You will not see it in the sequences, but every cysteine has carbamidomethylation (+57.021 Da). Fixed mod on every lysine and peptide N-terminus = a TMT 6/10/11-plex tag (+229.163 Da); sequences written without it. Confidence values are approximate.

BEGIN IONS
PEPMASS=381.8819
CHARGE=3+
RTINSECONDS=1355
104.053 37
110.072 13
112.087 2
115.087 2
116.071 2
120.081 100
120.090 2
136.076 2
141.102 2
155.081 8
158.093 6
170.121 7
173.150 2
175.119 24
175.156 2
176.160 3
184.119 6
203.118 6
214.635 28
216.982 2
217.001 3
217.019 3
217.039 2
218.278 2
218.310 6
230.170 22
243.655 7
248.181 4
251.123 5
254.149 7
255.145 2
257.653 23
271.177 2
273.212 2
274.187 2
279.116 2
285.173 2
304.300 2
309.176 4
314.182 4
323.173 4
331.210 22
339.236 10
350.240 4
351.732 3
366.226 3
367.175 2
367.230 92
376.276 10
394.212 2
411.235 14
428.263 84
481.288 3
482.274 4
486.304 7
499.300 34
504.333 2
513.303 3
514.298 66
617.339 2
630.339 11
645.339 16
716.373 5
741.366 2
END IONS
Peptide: HFMAPGVR - 0.99
Elemental formula: C49[13C]4H83N14[15N]O11S
Error: +1.5 ppm
Backbone bonds with an ion: 7 of 7
Measured neutral mass: 1142.624 Da
Order taken from the database: none
Matched peaks:
ion	m/z
immonium M	104.053
immonium H	110.072
immonium R-NH3	112.087
immonium F	120.081
internal PG	155.081
y1-NH3	158.093
y1	175.119
b1 2+	184.119
y4 2+	214.635
intact tag	230.170
internal FM-CO	251.123
internal PGV	254.149
b2 2+	257.653
y2	274.187
internal FM	279.116
y3-NH3	314.182
b3 2+	323.173
y3	331.210
a1	339.236
b1	367.230
y4-NH3	411.235
y4	428.263
y5-NH3	482.274
a2	486.304
y5	499.300
b2	514.298
a3	617.339
y6	630.339
b3	645.339
b4	716.373

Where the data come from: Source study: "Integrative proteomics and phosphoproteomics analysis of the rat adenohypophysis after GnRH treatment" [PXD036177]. In terms of species, the sample is from Rattus norvegicus. Digestion was done with trypsin. Fragmentation was carried out by HCD, with Q Exactive HF as the instrument.